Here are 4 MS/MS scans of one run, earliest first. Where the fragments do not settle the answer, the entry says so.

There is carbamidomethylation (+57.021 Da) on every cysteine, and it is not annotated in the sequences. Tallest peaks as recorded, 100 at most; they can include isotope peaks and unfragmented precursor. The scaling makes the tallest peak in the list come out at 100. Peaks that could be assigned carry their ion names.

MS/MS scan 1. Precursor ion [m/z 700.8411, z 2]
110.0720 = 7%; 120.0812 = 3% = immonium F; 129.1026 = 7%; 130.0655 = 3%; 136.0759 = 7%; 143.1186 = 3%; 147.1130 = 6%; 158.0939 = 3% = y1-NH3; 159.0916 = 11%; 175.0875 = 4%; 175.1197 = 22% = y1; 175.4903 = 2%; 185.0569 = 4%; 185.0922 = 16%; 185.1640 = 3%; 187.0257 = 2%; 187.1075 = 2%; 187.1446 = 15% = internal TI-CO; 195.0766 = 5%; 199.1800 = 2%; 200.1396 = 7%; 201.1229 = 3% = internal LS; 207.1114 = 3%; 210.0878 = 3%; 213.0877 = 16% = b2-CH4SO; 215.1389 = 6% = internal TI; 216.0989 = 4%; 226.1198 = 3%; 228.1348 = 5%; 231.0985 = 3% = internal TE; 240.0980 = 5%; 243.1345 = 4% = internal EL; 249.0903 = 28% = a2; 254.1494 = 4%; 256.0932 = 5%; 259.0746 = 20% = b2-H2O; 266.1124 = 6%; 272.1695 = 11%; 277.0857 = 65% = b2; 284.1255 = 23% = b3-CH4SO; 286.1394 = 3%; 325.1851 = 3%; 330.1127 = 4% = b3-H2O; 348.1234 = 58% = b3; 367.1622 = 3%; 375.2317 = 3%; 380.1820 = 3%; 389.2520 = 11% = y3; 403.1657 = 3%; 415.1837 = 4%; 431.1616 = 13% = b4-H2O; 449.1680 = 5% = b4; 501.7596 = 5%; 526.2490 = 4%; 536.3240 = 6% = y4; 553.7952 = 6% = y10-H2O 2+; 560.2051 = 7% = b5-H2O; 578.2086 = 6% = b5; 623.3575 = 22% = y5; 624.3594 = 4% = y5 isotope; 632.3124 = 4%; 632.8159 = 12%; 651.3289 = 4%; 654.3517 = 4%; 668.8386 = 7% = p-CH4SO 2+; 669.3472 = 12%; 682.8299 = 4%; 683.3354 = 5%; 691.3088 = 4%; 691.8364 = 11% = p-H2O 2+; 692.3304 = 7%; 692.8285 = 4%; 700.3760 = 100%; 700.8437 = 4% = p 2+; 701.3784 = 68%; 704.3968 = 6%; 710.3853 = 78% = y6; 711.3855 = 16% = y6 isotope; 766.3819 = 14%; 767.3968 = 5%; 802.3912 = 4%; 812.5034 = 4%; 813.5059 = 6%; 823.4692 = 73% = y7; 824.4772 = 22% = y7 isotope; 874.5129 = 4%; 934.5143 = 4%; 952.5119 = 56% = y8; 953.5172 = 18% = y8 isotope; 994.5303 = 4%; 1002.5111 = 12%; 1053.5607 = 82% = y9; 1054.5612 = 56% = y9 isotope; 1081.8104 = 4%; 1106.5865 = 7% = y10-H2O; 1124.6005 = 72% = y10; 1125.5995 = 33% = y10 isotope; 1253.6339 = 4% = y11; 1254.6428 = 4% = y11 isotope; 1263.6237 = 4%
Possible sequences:
1. M(+15.99)EATELSSFTIR (prob. 0.99)
Modifications: oxidation on M1 | Bonds covered: 10 of 11 | Protein's organism: Homo sapiens | Observed mass: 1399.668 Da

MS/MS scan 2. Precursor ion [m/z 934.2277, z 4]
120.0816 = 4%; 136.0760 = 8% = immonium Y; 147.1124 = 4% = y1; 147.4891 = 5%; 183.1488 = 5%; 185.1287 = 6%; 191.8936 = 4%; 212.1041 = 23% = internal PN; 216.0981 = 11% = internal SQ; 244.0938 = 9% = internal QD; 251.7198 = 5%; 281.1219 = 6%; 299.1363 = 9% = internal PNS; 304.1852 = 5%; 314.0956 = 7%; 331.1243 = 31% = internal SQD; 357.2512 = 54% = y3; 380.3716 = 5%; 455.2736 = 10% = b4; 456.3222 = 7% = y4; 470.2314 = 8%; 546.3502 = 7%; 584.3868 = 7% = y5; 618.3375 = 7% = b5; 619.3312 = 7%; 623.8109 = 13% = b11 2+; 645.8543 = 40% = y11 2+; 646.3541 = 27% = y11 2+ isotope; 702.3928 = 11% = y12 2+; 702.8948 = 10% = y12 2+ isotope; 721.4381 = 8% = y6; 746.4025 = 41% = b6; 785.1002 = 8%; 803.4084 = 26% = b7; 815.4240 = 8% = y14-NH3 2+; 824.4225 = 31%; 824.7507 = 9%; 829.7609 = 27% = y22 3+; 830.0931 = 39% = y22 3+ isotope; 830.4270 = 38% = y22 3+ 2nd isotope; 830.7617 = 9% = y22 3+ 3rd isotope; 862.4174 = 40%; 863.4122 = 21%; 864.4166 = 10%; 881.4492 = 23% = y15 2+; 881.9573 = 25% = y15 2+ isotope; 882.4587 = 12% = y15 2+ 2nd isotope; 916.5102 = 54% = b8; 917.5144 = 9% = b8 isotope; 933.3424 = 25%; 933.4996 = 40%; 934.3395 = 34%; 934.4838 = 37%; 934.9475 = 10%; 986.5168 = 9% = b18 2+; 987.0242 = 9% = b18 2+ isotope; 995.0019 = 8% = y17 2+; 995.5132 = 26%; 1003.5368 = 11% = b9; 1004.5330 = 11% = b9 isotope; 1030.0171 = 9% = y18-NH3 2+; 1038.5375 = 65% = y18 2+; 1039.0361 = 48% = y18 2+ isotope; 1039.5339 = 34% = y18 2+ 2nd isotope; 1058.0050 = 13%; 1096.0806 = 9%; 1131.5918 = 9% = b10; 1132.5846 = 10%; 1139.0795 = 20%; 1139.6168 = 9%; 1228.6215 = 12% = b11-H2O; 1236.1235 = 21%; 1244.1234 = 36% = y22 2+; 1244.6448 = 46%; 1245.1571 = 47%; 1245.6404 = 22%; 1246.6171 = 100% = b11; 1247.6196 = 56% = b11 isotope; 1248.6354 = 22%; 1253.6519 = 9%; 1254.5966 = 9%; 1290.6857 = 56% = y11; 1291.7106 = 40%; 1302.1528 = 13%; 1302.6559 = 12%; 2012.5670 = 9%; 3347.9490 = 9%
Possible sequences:
1. LRGQYQGLSQDPNSLSNLDQDLPNNMIHQVPIK with an M+1 precursor (prob. 0.65)
2. LRGQYQGLSQDPNSLSN(+0.98)LDQDLPNNMIHQVPIK (prob. 0.15)
3. LRGQYQGLSQDPN(+0.98)SLSNLDQDLPNNMIHQVPIK (prob. 0.05)
4. none of these (prob. 0.15)
Protein's organism: Homo sapiens | Observed mass: 3732.882 Da (M+1 peak)

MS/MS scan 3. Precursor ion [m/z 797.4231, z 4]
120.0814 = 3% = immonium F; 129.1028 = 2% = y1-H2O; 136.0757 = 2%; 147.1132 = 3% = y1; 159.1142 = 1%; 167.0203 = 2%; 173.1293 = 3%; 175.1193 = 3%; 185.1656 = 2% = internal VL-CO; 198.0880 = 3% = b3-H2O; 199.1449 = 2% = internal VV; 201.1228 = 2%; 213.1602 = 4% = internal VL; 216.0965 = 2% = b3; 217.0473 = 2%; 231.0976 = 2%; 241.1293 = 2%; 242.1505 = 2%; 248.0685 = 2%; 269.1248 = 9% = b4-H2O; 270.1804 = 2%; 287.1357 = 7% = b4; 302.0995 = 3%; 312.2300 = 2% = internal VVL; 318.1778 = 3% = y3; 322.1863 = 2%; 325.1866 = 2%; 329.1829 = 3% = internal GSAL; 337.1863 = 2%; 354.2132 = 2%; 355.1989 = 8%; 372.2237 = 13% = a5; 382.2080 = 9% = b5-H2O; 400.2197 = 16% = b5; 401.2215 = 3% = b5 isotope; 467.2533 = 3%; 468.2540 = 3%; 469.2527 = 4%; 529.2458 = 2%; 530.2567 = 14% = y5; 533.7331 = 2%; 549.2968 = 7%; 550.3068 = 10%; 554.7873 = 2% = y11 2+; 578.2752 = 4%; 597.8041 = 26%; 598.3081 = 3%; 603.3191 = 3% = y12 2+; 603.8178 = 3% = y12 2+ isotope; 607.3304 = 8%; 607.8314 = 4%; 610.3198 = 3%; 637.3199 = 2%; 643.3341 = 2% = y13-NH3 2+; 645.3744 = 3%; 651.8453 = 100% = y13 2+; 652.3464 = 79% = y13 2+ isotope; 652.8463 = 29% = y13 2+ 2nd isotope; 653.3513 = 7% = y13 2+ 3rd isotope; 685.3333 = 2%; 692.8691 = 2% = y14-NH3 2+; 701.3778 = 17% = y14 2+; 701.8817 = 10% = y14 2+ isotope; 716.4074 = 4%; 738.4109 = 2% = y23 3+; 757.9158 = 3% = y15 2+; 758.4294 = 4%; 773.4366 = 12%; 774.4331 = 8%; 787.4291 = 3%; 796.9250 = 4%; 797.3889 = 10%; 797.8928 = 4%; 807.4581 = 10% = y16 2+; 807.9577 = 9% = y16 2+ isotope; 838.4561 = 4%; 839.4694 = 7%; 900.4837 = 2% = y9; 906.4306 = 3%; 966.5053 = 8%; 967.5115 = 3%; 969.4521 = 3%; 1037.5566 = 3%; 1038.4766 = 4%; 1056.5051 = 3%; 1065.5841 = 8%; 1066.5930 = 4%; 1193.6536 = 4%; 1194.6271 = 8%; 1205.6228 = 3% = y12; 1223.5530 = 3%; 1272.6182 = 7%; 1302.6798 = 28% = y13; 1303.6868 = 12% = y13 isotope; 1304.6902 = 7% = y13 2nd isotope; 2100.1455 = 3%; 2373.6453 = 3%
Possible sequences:
1. AGSALPGFANSPAGSTSVVLVPPAHGTLVPDGNK with an M+1 precursor (prob. 0.90)
Modifications: none | Bonds covered: 14 of 33 | Protein's organism: Homo sapiens | Observed mass: 3185.663 Da (M+1 peak)

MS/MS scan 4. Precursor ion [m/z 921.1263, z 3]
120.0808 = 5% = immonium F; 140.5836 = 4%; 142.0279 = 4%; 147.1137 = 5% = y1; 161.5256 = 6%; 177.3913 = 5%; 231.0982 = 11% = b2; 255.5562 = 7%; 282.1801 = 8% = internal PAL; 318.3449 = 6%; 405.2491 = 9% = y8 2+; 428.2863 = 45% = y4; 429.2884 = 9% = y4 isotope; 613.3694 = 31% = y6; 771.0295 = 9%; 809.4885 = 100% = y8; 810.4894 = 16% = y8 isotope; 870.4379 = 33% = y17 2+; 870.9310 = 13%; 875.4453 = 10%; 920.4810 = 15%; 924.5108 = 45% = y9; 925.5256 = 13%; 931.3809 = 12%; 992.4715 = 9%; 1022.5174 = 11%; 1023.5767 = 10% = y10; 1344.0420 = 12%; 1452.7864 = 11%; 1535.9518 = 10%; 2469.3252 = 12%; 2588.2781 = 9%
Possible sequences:
1. TEFTQGMILPTMNGESVDPVGQPALK with an M+1 precursor (prob. 0.90)
Modifications: none | Bonds covered: 8 of 25 | Protein's organism: Homo sapiens | Observed mass: 2760.357 Da (M+1 peak)

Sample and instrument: This sample is of Homo sapiens origin. Proteins were subjected to digestion with trypsin. The peptide ions were fragmented by HCD.